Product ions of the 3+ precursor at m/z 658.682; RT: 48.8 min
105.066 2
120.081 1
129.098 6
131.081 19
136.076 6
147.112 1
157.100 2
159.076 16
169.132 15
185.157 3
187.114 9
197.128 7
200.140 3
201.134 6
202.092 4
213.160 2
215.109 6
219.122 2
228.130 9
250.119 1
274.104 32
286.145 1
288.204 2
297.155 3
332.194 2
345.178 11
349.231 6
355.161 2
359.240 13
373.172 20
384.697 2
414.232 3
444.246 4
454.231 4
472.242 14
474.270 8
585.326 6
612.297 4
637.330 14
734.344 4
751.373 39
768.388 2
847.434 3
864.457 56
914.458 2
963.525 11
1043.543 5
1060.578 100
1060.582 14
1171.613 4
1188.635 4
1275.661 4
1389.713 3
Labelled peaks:
a2 131.081
Imm-Y 136.076
b2 159.076
int PV-28 169.132
int PV 197.128
int VL 213.160
b3 274.104
y2 288.204
a4 345.178
b4-18 355.161
y3 359.240
b4 373.172
int VLNS 414.232
a5 444.246
b5-18 454.231
b5 472.242
y4 474.270
b6 585.326
y5 637.330
y6-17 734.344
y6 751.373
b8-18 768.388
y7-17 847.434
y7 864.457
b9 914.458
y8 963.525
y9-17 1043.543
y9 1060.578
y10-17 1171.613
y10 1188.635
y11 1275.661
y12 1389.713
First choice: SADVVLNSQPVLNYDALR
How sure: 99%
Modified residues: none
Elemental formula: C86H140N24O29
Calculated mass: 1973.0218 Da
Termini: one end was not made by the enzyme

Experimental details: The peptides result from digestion with trypsin.